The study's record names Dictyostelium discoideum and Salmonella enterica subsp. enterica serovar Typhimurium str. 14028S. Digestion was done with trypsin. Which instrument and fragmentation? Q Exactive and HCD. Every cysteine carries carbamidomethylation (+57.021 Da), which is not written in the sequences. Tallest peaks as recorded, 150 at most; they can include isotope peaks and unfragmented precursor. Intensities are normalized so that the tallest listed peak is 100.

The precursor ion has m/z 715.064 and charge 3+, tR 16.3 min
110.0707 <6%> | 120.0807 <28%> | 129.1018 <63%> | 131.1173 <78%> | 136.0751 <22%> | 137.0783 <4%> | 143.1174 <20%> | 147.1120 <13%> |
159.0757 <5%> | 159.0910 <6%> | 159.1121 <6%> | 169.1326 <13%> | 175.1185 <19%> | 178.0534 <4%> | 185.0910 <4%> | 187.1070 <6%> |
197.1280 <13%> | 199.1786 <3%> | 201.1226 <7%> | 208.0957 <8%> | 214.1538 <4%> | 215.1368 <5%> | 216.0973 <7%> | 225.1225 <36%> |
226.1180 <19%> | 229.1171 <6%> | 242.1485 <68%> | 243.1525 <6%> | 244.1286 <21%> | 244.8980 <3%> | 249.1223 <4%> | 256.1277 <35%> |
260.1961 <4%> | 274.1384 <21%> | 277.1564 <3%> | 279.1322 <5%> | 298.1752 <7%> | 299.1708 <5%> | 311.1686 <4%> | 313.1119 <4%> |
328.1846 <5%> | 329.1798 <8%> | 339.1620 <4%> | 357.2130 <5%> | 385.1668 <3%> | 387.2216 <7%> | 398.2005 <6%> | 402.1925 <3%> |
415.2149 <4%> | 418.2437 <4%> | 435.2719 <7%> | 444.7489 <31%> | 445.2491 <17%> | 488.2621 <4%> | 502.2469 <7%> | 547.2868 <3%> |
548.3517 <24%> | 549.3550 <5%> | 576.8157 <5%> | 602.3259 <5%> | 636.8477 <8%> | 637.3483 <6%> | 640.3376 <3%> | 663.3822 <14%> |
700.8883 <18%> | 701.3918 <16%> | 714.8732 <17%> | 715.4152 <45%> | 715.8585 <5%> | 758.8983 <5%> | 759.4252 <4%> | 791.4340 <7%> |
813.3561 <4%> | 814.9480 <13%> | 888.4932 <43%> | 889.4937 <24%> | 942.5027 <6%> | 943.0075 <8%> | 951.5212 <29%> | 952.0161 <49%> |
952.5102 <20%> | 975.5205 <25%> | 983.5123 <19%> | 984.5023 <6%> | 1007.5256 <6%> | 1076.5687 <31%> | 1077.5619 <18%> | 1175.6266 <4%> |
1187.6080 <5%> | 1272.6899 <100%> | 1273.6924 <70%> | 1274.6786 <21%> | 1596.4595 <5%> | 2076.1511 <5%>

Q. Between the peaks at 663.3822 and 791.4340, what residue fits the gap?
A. The two peaks differ by 128.0518; this matches glutamine (Q), residue mass 128.0586.

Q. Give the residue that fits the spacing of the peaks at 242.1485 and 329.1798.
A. That is a gap of 87.0313, so it matches serine (S) (residue mass 87.0320).

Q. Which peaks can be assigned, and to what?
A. imm F (120.0807), int SV-CO (159.1121), int PV-CO (169.1326), y1 (175.1185), int SP (185.0910), int SV (187.1070), int PV (197.1280), int VT (201.1226), a2 (214.1538), int QS (216.0973), b2-NH3 (225.1225), int PQ (226.1180), int LD (229.1171), b2 (242.1485), b2 M+1 (243.1525), int DK (244.1286), int SSV-H2O (256.1277), int SSV (274.1384), int PVT (298.1752), b3-H2O (311.1686), int VLD (328.1846), b3 (329.1798), int LDK (357.2130), y6-H2O++ (387.2216), b4-H2O (398.2005), int SVLD (415.2149), y3-NH3 (418.2437), y3 (435.2719), y7++ (444.7489), y7++ M+1 (445.2491), y8++ (488.2621), y4 (548.3517), y4 M+1 (549.3550), y11++ (636.8477), y11++ M+1 (637.3483), y5 (663.3822), y12++ (700.8883), y12++ M+1 (701.3918), y6 (791.4340), y14++ (814.9480), y7 (888.4932), y7 M+1 (889.4937), y17-H2O++ (942.5027), y17-H2O++ M+1 (943.0075), y17++ (951.5212), y17++ M+1 (952.0161), y17++ M+2 (952.5102), y8 (975.5205), y9 (1076.5687), y10 (1175.6266), y11 (1272.6899), y11 M+1 (1273.6924)

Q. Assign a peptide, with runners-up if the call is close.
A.
* LQSSVLDKPVTSPQDIFIR 99%